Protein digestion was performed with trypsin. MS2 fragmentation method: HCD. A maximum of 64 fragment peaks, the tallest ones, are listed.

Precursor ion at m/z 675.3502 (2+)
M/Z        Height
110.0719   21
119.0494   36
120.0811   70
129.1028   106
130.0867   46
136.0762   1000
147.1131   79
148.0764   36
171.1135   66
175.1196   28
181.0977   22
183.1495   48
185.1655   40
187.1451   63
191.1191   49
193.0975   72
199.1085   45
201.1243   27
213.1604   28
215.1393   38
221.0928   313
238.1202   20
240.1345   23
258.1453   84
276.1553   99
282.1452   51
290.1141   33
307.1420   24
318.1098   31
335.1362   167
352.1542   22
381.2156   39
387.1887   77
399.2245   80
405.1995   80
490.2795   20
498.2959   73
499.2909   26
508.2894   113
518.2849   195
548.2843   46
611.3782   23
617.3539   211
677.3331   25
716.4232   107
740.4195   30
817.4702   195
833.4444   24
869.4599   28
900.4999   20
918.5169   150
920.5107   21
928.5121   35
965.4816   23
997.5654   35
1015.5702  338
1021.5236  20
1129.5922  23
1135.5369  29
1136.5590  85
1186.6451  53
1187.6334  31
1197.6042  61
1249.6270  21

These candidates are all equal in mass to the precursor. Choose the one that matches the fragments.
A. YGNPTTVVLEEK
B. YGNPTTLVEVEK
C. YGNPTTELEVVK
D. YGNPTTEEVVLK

Answer: A

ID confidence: 99%
What each peak is:
* 129.10 = y1-H2O
* 130.09 = y1-NH3
* 136.08 = Imm-Y
* 147.11 = y1
* 171.11 = PT-CO internal
* 181.10 = PT-H2O internal
* 185.17 = VL-CO internal
* 193.10 = a2
* 199.11 = PT internal
* 201.12 = TV internal
* 213.16 = VL internal
* 221.09 = b2
* 258.15 = y2-H2O
* 276.16 = y2
* 307.14 = a3
* 318.11 = b3-NH3
* 335.14 = b3
* 387.19 = y3-H2O
* 399.22 = PTTV internal
* 405.20 = y3
* 498.30 = PTTVV internal
* 508.29 = y9^2+
* 518.28 = y4
* 611.38 = PTTVVL internal
* 617.35 = y5
* 716.42 = y6
* 817.47 = y7
* 900.50 = y8-H2O
* 918.52 = y8
* 997.57 = y9-H2O
* 1015.57 = y9
* 1186.65 = y11